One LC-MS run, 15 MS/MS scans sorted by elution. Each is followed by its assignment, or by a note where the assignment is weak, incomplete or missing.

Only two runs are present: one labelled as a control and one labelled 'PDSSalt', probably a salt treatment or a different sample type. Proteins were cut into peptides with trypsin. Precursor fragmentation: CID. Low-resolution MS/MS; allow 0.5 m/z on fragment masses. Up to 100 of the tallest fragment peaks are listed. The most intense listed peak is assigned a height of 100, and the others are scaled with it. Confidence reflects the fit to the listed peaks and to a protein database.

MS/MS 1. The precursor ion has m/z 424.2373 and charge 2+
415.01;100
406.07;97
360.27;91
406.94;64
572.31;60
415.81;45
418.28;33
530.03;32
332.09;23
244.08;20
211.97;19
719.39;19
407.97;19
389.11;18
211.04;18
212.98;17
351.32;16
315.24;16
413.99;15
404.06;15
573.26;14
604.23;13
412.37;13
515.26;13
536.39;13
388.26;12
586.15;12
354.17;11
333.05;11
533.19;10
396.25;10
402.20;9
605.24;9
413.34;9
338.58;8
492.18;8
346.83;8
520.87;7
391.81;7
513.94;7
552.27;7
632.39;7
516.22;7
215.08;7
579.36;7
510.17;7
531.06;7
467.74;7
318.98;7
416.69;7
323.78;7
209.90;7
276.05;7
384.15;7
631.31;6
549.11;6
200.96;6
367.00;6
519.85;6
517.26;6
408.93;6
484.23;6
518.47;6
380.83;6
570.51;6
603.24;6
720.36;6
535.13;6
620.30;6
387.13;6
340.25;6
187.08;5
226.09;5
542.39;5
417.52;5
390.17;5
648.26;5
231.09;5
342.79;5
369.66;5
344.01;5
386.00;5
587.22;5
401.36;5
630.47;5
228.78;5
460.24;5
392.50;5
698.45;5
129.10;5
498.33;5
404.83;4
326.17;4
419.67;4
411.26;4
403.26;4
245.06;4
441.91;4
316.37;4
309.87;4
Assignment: AGFGSLAPK (confidence 95%)
Matched peaks: 226.09 -> y2-H2O | 244.08 -> y2 | 276.05 -> b3 | 315.24 -> y3 | 360.27 -> y7++ | 402.20 -> b5-H2O | 411.26 -> y4-NH3 | 415.01 -> p-H2O++ | 515.26 -> y5 or b6-H2O | 533.19 -> b6 | 572.31 -> y6 | 573.26 -> y6 isotope | 604.23 -> b7 | 719.39 -> y7 | 720.36 -> y7 isotope

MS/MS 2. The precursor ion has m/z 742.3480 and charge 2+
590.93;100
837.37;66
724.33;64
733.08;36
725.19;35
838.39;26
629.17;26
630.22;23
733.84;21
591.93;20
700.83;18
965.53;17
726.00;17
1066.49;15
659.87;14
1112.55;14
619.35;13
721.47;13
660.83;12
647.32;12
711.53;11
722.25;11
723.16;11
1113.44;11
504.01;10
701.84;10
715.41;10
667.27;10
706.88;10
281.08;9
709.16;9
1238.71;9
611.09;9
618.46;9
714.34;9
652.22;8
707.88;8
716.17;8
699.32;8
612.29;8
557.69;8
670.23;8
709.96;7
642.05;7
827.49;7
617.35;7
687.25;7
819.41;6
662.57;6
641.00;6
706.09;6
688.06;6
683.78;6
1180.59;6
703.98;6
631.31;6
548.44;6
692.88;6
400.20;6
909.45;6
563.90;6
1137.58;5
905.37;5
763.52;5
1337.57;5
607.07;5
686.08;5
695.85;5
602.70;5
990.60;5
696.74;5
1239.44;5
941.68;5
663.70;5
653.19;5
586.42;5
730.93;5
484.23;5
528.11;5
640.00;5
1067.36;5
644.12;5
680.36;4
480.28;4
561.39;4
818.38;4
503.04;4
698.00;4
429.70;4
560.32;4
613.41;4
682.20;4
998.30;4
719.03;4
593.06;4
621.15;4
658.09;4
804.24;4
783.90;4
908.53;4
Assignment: MNTATGAPPDYFAK (confidence 98%)
Matched peaks: 400.20 -> b4-H2O | 629.17 -> b7-H2O | 647.32 -> b7 | 733.08 -> p-H2O++ | 819.41 -> y7-H2O | 837.37 -> y7 | 838.39 -> y7 isotope | 908.53 -> y8 | 965.53 -> y9 | 1066.49 -> y10 | 1067.36 -> y10 isotope | 1137.58 -> y11 | 1238.71 -> y12 | 1337.57 -> b13

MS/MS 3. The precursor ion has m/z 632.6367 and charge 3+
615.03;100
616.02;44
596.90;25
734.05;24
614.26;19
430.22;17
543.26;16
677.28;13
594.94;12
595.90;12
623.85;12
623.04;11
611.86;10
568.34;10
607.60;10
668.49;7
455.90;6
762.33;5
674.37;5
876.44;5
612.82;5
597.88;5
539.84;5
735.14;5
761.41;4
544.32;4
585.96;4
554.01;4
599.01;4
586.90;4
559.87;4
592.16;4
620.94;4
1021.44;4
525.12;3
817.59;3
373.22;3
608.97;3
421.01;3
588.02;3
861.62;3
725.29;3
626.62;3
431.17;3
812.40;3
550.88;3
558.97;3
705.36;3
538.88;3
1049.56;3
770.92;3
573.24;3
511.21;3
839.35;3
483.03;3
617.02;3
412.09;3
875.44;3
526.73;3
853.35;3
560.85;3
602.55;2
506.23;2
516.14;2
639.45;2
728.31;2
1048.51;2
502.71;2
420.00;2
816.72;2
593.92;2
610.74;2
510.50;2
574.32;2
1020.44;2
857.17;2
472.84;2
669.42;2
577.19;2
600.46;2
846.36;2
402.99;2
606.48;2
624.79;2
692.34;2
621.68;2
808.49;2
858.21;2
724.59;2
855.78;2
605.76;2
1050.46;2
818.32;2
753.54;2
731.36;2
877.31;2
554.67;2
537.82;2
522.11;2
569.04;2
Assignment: FAHKDEEYDSMLGVVR (confidence 99%)
Matched peaks: 373.22 -> y3 | 430.22 -> y4 | 431.17 -> y4 isotope | 543.26 -> y5 | 544.32 -> y5 isotope | 568.34 -> b9++ | 611.86 -> b10++ | 674.37 -> y6 | 677.28 -> b11++ | 728.31 -> b6 | 734.05 -> b12++ | 761.41 -> y7 | 876.44 -> y8 | 877.31 -> y8 isotope

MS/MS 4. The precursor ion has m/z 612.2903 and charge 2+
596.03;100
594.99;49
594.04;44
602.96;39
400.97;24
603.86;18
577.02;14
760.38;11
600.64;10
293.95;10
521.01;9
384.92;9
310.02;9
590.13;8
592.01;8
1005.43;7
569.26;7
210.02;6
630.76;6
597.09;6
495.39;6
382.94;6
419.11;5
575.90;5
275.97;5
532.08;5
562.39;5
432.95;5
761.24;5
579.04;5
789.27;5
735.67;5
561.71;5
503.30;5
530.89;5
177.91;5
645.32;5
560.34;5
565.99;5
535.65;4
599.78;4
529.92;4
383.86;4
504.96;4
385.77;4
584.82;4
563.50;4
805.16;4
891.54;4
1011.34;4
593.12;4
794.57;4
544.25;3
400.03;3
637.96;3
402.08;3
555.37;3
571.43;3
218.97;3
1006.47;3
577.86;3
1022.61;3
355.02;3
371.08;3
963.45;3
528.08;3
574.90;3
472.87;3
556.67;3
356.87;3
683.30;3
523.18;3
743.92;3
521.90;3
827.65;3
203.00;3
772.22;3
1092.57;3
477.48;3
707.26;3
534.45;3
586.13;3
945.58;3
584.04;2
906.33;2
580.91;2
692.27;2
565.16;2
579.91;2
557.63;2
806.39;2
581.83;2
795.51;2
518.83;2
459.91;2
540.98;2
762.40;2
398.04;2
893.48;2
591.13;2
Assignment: MSNMDLLTGNK (confidence 90%)
Matched peaks: 218.97 -> b2 | 400.97 -> y4-H2O | 419.11 -> y4 | 579.04 -> b5 | 579.91 -> b5 isotope | 602.96 -> p-H2O++ | 645.32 -> y6 | 692.27 -> b6 | 760.38 -> y7 | 761.24 -> y7 isotope | 906.33 -> b8 | 963.45 -> b9 | 1005.43 -> y9 | 1006.47 -> y9 isotope | 1092.57 -> y10

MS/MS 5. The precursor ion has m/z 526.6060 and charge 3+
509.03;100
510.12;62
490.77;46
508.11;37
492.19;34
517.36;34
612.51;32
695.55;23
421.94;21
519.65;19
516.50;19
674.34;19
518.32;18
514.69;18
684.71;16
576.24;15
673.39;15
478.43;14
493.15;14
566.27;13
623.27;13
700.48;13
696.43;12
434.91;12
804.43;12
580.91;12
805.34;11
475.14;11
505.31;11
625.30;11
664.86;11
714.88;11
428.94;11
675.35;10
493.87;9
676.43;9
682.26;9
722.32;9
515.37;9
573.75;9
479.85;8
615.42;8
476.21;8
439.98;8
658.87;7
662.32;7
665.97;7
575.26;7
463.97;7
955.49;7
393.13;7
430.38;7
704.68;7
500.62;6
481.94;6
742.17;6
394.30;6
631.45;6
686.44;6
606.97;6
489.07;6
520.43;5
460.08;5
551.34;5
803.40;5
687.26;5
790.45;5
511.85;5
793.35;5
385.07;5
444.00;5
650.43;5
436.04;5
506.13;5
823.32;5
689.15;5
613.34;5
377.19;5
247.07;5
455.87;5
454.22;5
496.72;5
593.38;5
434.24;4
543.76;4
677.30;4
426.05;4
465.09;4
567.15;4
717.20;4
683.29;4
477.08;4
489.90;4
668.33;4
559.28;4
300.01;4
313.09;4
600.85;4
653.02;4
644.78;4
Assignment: AVQSGLGTAAVMVMDK (confidence 90%)
Matched peaks: 428.94 -> b10++ | 478.43 -> b11++ | 492.19 -> y4 | 493.15 -> y4 isotope | 623.27 -> y5 | 722.32 -> y6 | 793.35 -> y7 | 955.49 -> b11

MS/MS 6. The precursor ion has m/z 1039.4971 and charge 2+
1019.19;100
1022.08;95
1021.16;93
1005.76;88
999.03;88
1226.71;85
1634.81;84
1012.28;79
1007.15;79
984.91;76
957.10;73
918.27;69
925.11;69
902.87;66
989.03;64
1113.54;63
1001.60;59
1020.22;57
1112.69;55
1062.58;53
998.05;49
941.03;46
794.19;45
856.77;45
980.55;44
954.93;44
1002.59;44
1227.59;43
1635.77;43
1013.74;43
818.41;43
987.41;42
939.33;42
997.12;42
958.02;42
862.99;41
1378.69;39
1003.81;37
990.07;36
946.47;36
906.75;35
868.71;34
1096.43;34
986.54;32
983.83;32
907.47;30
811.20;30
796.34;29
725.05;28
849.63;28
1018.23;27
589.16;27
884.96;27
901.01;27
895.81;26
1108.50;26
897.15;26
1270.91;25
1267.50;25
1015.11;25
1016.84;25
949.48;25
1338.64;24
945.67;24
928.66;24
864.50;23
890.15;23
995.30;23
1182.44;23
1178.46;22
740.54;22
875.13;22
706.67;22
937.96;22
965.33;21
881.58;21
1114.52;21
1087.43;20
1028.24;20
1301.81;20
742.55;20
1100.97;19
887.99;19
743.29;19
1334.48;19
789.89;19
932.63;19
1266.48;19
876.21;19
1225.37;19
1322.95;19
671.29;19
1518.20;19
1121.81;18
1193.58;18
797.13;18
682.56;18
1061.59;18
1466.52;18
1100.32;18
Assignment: not identified

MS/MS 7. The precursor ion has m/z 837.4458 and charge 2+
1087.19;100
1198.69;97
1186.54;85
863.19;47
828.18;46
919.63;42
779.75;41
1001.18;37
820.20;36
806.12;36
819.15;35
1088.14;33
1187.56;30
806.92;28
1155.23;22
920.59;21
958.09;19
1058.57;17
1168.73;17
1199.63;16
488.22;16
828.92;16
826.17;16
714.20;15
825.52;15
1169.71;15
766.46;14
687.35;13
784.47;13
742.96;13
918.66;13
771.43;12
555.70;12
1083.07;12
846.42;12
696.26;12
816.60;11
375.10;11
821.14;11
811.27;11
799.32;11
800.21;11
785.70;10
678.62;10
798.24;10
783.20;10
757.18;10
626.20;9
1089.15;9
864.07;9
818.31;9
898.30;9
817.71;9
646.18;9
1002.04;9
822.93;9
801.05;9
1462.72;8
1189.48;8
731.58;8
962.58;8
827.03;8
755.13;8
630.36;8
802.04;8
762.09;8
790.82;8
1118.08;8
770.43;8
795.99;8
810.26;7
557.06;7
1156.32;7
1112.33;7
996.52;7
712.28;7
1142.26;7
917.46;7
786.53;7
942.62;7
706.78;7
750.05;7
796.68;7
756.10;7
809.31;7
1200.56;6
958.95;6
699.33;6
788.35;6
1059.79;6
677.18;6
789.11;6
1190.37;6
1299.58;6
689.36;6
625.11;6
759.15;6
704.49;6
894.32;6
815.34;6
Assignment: VFQLPATASLDDIAGR (confidence 80%)
Matched peaks: 375.10 -> b3 | 488.22 -> b4 | 646.18 -> y6 | 757.18 -> b7 | 759.15 -> y7 | 810.26 -> b8-H2O | 846.42 -> y8 | 917.46 -> y9 | 1186.54 -> y12 | 1187.56 -> y12 isotope | 1299.58 -> y13

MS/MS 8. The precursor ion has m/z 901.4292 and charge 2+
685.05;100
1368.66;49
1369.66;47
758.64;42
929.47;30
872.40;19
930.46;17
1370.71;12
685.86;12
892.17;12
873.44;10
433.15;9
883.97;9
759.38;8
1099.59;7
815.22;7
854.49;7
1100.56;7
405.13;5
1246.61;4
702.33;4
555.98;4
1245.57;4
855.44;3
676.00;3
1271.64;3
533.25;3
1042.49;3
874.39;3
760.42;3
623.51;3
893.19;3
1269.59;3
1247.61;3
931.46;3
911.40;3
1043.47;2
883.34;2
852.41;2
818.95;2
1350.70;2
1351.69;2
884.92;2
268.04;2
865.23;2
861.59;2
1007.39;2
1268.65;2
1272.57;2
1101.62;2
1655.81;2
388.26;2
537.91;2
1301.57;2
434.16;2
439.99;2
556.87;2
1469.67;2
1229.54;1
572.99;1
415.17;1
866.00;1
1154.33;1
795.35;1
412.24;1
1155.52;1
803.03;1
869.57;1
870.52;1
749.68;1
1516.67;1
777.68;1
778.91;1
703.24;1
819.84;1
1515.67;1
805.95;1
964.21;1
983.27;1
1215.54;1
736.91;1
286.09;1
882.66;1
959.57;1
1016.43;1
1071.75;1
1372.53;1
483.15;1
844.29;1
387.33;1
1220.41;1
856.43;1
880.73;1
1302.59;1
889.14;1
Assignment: DMRGAARGGGGGAGSPGGASR (confidence 45%)
Matched peaks: 758.64 -> b7 | 759.38 -> y9 | 760.42 -> y9 isotope | 854.49 -> b9-H2O | 872.40 -> b9 | 873.44 -> y11 | 874.39 -> y11 isotope | 892.17 -> p-H2O++ | 911.40 -> b10-H2O | 929.47 -> b10 | 930.46 -> y12 | 931.46 -> y12 isotope | 1043.47 -> b12 | 1271.64 -> y16 | 1272.57 -> y16 isotope

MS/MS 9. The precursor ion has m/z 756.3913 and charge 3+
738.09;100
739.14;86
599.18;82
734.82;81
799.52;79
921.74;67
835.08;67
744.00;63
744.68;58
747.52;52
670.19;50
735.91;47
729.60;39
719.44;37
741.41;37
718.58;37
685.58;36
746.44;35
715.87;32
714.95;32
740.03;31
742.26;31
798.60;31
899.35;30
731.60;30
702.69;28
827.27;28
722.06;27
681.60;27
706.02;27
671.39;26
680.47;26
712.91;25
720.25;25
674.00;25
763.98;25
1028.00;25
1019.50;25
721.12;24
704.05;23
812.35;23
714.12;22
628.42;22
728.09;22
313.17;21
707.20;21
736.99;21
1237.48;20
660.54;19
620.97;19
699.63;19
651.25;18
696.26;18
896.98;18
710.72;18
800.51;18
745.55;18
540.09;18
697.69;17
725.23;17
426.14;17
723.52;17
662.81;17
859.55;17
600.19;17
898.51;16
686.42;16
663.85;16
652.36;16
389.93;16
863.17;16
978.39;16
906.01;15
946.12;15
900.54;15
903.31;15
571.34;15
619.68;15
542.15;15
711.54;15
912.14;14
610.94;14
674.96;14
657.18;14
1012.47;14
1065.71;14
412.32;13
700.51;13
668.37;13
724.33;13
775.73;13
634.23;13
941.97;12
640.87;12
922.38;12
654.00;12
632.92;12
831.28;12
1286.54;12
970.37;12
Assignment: NVVLPTGGDAM(+15.99)IASLAAAPEPEK (confidence 65%) or NVVLPTGGDAM(+15.99)IASIAAAPEPEK (confidence 30%)
The sequence fits with Ile and with Leu.
Matched peaks (top candidate): 313.17 -> b3 | 426.14 -> b4 | 542.15 -> y11++ | 599.18 -> y5 | 600.19 -> y5 isotope | 628.42 -> b13++ | 670.19 -> y6 | 719.44 -> b15-H2O++ | 741.41 -> y7 | 763.98 -> b16++ | 799.52 -> b17++ | 812.35 -> y8 | 835.08 -> b18++ | 921.74 -> y19++ | 1012.47 -> y10

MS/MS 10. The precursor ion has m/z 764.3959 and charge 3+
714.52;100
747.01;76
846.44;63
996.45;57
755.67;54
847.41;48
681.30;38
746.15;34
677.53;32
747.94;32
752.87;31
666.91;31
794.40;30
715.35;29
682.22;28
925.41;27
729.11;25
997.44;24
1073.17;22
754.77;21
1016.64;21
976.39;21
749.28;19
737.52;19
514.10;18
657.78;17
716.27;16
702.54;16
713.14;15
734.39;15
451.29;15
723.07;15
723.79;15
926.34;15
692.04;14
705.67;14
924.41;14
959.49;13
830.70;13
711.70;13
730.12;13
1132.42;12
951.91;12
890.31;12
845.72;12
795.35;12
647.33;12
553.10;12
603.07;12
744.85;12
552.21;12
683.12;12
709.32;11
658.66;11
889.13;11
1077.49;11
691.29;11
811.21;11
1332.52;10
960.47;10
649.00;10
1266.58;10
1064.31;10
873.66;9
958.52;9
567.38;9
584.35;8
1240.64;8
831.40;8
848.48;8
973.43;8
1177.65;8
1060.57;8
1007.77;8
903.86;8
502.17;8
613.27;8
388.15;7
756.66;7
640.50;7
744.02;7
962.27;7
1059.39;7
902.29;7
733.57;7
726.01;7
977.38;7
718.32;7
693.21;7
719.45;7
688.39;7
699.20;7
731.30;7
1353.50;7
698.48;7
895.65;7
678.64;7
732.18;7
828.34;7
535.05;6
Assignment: VTVANVEEGGQFTISGAEEILK (confidence 90%)
Matched peaks: 502.17 -> y4 | 567.38 -> b6-NH3 | 584.35 -> b6 | 613.27 -> y5-H2O | 666.91 -> b13++ | 702.54 -> y6 | 714.52 -> b14-H2O++ | 846.44 -> y8 | 903.86 -> y17++ | 959.49 -> y9 | 960.47 -> y9 isotope | 996.45 -> y19++ | 1016.64 -> b20++ | 1060.57 -> y10 | 1073.17 -> b21++ | 1332.52 -> b13

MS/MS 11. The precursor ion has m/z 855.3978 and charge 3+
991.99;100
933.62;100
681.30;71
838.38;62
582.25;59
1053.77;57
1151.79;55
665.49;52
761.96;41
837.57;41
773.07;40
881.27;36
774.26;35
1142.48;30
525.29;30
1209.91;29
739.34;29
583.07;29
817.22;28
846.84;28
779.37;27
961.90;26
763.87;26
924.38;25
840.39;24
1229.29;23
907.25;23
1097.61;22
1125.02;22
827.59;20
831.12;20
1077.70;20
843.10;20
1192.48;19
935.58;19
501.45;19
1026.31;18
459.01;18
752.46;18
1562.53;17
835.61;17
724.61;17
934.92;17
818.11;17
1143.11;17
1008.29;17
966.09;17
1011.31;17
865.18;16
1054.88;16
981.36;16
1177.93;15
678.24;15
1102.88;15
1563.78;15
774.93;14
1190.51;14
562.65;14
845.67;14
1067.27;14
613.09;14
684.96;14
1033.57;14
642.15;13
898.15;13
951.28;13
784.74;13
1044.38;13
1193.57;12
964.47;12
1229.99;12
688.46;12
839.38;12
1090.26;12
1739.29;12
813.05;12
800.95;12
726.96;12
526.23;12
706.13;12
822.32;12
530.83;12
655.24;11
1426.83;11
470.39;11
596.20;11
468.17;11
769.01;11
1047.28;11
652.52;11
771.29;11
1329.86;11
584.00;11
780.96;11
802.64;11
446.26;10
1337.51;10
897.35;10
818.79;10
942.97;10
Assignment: DFPVPYVNSAVEEDYSAVGGGYTK (confidence 99%)
Matched peaks: 459.01 -> b4 | 468.17 -> y4 | 525.29 -> y5 | 526.23 -> y5 isotope | 582.25 -> y6 | 583.07 -> y6 isotope | 681.30 -> y7 | 688.46 -> y13++ | 724.61 -> b13++ | 752.46 -> y8 | 773.07 -> b14-H2O++ or y15++ | 933.62 -> b17-H2O++ | 991.99 -> b18++ | 1053.77 -> y20++ | 1077.70 -> b21++ | 1151.79 -> y22++ | 1562.53 -> b14

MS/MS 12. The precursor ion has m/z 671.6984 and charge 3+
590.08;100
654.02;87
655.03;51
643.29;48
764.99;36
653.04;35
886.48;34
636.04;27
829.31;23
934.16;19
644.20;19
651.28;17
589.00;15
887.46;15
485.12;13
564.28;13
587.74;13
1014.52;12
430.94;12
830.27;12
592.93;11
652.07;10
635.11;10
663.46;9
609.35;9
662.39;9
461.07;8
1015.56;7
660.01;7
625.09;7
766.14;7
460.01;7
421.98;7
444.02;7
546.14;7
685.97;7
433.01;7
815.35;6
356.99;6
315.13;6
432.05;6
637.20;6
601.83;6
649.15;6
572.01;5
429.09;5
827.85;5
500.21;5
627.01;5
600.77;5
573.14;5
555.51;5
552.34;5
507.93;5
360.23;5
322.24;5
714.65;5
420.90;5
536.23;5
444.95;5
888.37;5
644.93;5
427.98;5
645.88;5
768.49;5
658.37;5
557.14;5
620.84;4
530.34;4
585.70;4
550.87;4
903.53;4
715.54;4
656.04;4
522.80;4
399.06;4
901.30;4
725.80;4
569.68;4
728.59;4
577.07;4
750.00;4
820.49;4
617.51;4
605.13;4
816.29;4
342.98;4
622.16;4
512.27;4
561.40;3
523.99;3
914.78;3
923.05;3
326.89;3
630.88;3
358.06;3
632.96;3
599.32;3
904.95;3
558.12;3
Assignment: GLWQPFTALLGDAPSVNVK (confidence 99%)
Matched peaks: 360.23 -> y3 | 485.12 -> b4 | 546.14 -> y5 | 564.28 -> b10++ or b5-H2O | 592.93 -> b11++ | 643.29 -> y6 | 644.20 -> y6 isotope | 764.99 -> y15++ | 829.31 -> y8 | 886.48 -> y9 | 887.46 -> y9 isotope | 901.30 -> b8 | 934.16 -> b18++ | 1014.52 -> b9 | 1015.56 -> b9 isotope

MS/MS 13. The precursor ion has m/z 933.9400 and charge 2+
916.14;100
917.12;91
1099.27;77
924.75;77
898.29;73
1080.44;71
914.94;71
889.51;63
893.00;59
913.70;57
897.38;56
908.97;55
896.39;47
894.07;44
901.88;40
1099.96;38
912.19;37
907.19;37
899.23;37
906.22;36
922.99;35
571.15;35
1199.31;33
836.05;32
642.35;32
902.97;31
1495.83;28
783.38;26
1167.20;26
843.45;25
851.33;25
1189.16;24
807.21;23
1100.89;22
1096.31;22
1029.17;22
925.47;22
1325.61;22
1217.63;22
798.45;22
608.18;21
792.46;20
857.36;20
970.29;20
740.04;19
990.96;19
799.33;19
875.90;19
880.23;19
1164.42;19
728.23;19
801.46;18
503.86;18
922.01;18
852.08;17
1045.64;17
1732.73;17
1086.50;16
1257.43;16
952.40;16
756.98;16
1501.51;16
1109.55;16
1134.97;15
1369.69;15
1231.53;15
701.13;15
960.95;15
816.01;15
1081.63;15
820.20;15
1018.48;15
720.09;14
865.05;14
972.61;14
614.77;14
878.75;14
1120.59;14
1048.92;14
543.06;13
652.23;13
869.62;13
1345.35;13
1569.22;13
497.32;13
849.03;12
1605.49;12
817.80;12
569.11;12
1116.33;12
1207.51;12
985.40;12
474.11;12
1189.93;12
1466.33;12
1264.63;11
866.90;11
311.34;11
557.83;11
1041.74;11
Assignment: no reliable match

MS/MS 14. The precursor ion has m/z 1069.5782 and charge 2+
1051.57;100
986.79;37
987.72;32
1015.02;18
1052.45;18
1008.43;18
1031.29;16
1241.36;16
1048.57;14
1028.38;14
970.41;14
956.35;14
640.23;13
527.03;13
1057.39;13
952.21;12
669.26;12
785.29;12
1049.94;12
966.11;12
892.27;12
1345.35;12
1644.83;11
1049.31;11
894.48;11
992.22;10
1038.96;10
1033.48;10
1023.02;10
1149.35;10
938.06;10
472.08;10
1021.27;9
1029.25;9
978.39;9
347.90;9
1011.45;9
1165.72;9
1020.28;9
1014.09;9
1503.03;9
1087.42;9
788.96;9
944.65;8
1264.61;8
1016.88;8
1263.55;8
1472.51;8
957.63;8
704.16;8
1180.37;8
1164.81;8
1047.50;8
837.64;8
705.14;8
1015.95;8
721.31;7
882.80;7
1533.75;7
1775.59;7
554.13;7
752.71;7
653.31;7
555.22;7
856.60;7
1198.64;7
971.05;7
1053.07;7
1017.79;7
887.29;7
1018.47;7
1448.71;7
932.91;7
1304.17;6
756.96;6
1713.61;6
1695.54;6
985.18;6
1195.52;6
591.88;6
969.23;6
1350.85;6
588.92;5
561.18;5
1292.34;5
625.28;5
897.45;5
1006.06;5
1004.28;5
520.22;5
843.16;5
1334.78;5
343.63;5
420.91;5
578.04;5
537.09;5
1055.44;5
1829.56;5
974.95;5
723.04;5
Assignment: unassigned

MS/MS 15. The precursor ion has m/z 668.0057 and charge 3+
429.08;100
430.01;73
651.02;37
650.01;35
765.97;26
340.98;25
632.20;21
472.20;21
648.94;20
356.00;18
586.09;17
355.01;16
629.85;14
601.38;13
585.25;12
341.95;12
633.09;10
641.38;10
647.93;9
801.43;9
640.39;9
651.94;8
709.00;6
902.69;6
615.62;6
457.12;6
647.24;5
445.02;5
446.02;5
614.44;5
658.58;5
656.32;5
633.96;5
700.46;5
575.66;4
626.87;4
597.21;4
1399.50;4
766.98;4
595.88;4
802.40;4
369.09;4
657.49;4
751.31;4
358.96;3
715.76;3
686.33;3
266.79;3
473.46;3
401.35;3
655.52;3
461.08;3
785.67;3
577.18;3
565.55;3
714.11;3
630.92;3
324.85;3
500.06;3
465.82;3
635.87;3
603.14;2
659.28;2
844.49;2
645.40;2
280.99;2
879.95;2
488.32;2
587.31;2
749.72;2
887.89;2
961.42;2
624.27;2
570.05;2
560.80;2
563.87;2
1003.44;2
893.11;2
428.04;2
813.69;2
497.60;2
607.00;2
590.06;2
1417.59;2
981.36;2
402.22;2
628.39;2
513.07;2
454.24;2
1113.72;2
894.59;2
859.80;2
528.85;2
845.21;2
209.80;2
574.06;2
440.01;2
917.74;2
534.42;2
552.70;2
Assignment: EDGLASIVDVMASELPVEK (confidence 90%)
Matched peaks: 472.20 -> y4 | 585.25 -> y5 | 601.38 -> b12++ | 650.01 -> y12-H2O++ | 686.33 -> b7 | 765.97 -> b15++ | 801.43 -> y7 | 802.40 -> y7 isotope | 1003.44 -> y9 | 1417.59 -> b14